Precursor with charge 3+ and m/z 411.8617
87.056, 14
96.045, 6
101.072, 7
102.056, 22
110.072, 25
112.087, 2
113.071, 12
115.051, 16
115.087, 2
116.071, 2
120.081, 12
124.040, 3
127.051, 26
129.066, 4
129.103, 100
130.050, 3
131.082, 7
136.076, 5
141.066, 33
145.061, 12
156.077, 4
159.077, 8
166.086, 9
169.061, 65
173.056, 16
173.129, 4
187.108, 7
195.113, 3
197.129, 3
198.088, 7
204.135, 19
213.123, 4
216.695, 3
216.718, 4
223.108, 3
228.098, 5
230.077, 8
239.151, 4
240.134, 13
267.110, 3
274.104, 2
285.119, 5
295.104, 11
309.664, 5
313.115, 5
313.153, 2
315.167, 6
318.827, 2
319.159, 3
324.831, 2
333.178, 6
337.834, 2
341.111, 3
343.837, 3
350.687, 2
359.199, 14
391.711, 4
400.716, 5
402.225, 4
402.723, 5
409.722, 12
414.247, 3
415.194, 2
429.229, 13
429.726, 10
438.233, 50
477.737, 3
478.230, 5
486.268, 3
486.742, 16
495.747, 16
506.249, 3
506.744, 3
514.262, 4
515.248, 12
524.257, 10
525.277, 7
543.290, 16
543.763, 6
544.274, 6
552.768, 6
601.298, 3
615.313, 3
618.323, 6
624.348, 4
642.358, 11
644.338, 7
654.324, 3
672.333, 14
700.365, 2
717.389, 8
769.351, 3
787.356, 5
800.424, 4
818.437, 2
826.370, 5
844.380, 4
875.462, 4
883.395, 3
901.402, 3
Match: EGGDGTVREEKG (prob. 99%)
Modifications: none
Explained intensity: 42%
Bonds covered: 9 of 11
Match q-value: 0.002
Organism: Hermetia illucens
Order taken from the database: R8-E9, K11-G12
Labelled peaks: a1 at 102.06; immonium R-NH3 at 112.09; a2 at 159.08; b2-H2O at 169.06; y2-NH3 at 187.11; y2 at 204.14; int GGD at 230.08; int DGT at 274.10; y5²⁺ at 309.66; y3-H2O at 315.17; y3 at 333.18; b4-H2O at 341.11; y6-NH3²⁺ at 350.69; y6²⁺ at 359.20; y7-H2O²⁺ at 400.72; y7²⁺ at 409.72; int GTVR at 414.25; int REE at 415.19; y8-H2O²⁺ at 429.23; y8²⁺ at 438.23; int TVRE at 486.27; y9-H2O²⁺ at 486.74; y9²⁺ at 495.75; int VREE at 514.26; y10-H2O²⁺ at 515.25; y10²⁺ at 524.26; int REEK at 543.29; y11-H2O²⁺ at 543.76; y11²⁺ at 552.77; y5-NH3 at 601.30; y5 at 618.32; y6-NH3 at 700.37; y6 at 717.39; y7-H2O at 800.42; y7 at 818.44; y8 at 875.46; b9-H2O at 883.40; b9 at 901.40

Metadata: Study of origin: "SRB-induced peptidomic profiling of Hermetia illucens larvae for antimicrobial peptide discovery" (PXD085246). organism=Hermetia illucens. Sample conditions: material: whole larvae; time: fifth-instar larvae, 24 h after challenge; treatment: untreated control; extract: 8 M urea lysate, ultrafiltration filtrate (peptides). Protease treatment was omitted before the peptides were measured. Setup: Q Exactive HF-X, HCD.